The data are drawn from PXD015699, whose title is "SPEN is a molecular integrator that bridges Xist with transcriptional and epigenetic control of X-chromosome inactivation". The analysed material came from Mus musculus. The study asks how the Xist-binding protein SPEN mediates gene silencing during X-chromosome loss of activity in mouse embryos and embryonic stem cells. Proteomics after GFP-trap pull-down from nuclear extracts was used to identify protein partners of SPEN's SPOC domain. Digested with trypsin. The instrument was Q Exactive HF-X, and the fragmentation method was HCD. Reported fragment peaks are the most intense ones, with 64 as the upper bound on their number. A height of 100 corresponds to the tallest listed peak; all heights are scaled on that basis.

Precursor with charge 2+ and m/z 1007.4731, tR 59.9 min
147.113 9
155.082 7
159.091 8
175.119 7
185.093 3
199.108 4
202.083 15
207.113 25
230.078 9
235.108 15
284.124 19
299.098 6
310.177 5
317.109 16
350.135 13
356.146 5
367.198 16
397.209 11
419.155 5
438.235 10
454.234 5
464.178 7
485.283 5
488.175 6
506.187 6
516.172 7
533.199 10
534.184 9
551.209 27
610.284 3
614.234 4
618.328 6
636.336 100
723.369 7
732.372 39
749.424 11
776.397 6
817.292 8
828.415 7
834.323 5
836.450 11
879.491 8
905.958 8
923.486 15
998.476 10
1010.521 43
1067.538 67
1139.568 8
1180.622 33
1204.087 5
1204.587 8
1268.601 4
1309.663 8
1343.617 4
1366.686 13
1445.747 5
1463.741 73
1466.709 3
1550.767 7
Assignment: SFDNSPGELGSSSLPTAGYK - high, 99%
Formula: C87H132N22O33
Mass error: -0.5 ppm
Measured neutral mass: 2012.932 Da
Peak identities:
147.113: y1
310.177: y2
367.198: y3
438.235: y4
636.336: y6
749.424: y7
836.450: y8
923.486: y9
1010.521: y10
1067.538: y11
1180.622: y12
1309.663: y13
1366.686: y14
1463.741: y15
732.372: y15^2
1550.767: y16
235.108: b2
350.135: b3
464.178: b4
551.209: b5
834.323: b8
618.328: y6-H2O
723.369: y15-H2O^2
533.199: b5-H2O
534.184: b5-NH3
207.113: a2
998.476: precursor-H2O^2
155.082: PG internal
185.093: SP internal
199.108: PT internal
202.083: NS internal
230.078: DN internal
284.124: PGE internal
299.098: DNS-H2O internal
317.109: DNS internal
397.209: PGEL internal
454.234: PGELG internal